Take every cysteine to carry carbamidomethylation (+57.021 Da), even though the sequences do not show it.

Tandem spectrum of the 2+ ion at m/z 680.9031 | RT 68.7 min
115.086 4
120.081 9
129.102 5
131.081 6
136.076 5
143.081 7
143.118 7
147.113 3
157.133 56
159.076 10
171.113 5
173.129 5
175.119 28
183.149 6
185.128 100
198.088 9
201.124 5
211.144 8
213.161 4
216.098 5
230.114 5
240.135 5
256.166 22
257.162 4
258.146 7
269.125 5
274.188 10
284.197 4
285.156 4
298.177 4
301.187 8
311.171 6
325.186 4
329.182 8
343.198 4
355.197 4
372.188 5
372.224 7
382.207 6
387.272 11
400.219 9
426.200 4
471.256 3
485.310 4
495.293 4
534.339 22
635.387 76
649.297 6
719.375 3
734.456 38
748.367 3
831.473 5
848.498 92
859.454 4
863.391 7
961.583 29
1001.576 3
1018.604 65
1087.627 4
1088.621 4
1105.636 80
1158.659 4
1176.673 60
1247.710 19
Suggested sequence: LAASGLNVTFLVR
ID confidence: 0.99
Modified residues: none
Molecular formula: C62H105N17O17
Error: +3.1 ppm
Bond coverage: 12 of 12
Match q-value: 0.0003
Observed mass: 1359.792 Da
What each peak is: 115.086 internal AA-CO; 120.081 F immonium; 131.081 internal AS-CO; 143.081 internal AA; 143.118 internal GL-CO; 157.133 a(2); 159.076 internal AS; 171.113 internal GL; 173.129 internal VT-CO; 175.119 y(1); 185.128 b(2); 198.088 internal ASG-H2O; 201.124 internal VT; 213.161 internal LV; 216.098 internal ASG; 230.114 internal AAS; 240.135 internal SGL-H2O; 256.166 b(3); 257.162 y(2)-NH3; 258.146 internal SGL; 274.188 y(2); 285.156 internal GLN; 325.186 b(4)-H2O; 329.182 internal ASGL; 343.198 b(4); 372.188 internal SGLN; 372.224 a(5); 382.207 b(5)-H2O; 387.272 y(3); 400.219 b(5); 495.293 b(6)-H2O; 534.339 y(4); 635.387 y(5); 734.456 y(6); 831.473 y(7)-NH3; 848.498 y(7); 961.583 y(8); 1001.576 y(9)-NH3; 1018.604 y(9); 1105.636 y(10); 1158.659 y(11)-H2O; 1176.673 y(11); 1247.710 y(12)
Likely also present: TPPFYIQDDVDVDEMVR, charge 3, m/z 680.32; its peaks: 649.297 y(5); 719.375 b(6); 748.367 y(6); 863.391 y(7)

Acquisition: The digesting enzyme was trypsin. Fragmentation was carried out by HCD, with Orbitrap Exploris 480 as the instrument.